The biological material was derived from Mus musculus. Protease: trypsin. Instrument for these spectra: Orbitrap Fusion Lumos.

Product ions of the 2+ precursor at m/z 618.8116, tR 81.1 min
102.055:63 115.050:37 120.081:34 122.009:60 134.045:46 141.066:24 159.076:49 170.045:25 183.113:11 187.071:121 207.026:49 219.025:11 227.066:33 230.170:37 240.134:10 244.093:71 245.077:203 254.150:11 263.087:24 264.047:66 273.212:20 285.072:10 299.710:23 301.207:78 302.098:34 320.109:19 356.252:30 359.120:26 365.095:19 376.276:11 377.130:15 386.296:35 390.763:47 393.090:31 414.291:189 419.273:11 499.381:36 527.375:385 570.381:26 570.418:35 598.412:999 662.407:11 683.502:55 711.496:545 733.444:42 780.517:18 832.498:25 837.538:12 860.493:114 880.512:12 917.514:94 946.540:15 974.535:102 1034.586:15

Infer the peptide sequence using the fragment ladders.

For the precursor at m/z 618.8116 in charge state 2+, the neutral mass is 1235.609 Da.

In the y series, reading runs from the C-terminus and begins at water plus a proton (19.018):
y1 134.045: +115.027 = D
y2 263.087: +129.042 = E
y3 320.109: +57.022 = G
y4 377.130: +57.021 = G
From the end of the y ladder to the whole peptide (MH+): 859.49 = an unassigned stretch

With a proton (1.007) as the starting point, the b ladder from the N-terminus reads:
b1 301.207: +300.200 = A with the terminal +229.16
b2 414.291: +113.084 = L/I
b3 527.375: +113.084 = L/I
b4 598.412: +71.037 = A
b5 711.496: +113.084 = L/I
b6 860.493: +148.997 = C(+45.99)
b7 917.514: +57.021 = G
b8 974.535: +57.021 = G
Last b -> MH+ - H2O (whole peptide): 244.07 = possibly D + E, or M(+15.99) + P

Match: (+229.16)-ALLALC(+45.99)GGED, calculated mass 1235.609 Da. The mass differences alone cannot distinguish L from I.

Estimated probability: 99%
Assignments: 102.055 -> imm. E, 115.050 -> int. GG, 134.045 -> y1, 159.076 -> int. GE-CO, 187.071 -> int. GE, 207.026 -> int. C(+45.99)G, 230.170 -> tag ion, 244.093 -> int. GGE, 245.077 -> y2-H2O, 263.087 -> y2, 264.047 -> int. C(+45.99)GG, 273.212 -> a1, 301.207 -> b1, 302.098 -> y3-H2O, 320.109 -> y3, 359.120 -> y4-H2O, 377.130 -> y4, 386.296 -> a2, 393.090 -> int. C(+45.99)GGE, 414.291 -> b2, 499.381 -> a3, 527.375 -> b3, 570.418 -> a4, 598.412 -> b4, 683.502 -> a5, 711.496 -> b5, 832.498 -> a6, 860.493 -> b6, 917.514 -> b7, 946.540 -> a8, 974.535 -> b8